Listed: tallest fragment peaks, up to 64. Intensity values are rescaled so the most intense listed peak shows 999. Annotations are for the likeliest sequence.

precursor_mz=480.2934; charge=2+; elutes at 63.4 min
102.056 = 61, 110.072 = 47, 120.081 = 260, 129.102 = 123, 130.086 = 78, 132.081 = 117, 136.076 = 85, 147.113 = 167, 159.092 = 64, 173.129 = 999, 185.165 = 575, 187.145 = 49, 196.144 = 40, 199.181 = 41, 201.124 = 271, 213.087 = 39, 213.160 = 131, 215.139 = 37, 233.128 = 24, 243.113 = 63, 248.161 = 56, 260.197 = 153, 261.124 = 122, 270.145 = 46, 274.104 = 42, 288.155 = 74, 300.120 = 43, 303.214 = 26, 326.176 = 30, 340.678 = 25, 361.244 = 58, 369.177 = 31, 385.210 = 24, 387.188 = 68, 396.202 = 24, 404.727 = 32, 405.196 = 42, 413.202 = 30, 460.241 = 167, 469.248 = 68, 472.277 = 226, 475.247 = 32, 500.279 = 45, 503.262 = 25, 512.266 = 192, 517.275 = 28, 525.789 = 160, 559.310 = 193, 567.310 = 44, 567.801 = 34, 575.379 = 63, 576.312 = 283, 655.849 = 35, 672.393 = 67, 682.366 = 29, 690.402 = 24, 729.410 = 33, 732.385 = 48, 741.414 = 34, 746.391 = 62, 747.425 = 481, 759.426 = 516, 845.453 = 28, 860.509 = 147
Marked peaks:
m/z 185.17: a2
m/z 747.43: y7
m/z 147.11: y1
m/z 860.51: y8
m/z 213.16: b2
m/z 129.10: y1-H2O
m/z 130.09: y1-NH3
m/z 387.19: int. LGDT
m/z 672.39: y6-H2O
m/z 575.38: y5
m/z 361.24: y3
m/z 248.16: y2
m/z 274.10: int. GDT
m/z 729.41: y7-H2O
m/z 385.21: b4
m/z 690.40: y6
First choice: VLGDTLLTK [confident]
Monoisotopic mass: 958.5699 Da
Mass error: +2.4 ppm
Intensity explained: 29%
Backbone bonds with an ion: 7 of 8
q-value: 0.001
Protein match: 1-phosphatidylinositol 4,5-bisphosphate phosphodiesterase gamma-1 (Plcg1, Q62077)
Protein positions: 432-440
Organism: Mus musculus
Observed mass: 958.572 Da
Stretches of unproven order: T5-L6

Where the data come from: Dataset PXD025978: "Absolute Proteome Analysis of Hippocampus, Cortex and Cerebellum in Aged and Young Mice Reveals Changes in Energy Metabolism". Derived from Mus musculus. Experimental condition: strain: C57BL/10J; extract: SDS lysate, MED FASP LysC and trypsin digest. Enzyme used for proteolysis: trypsin. The mass spectrometer used was Q Exactive HF, with HCD as the fragmentation method.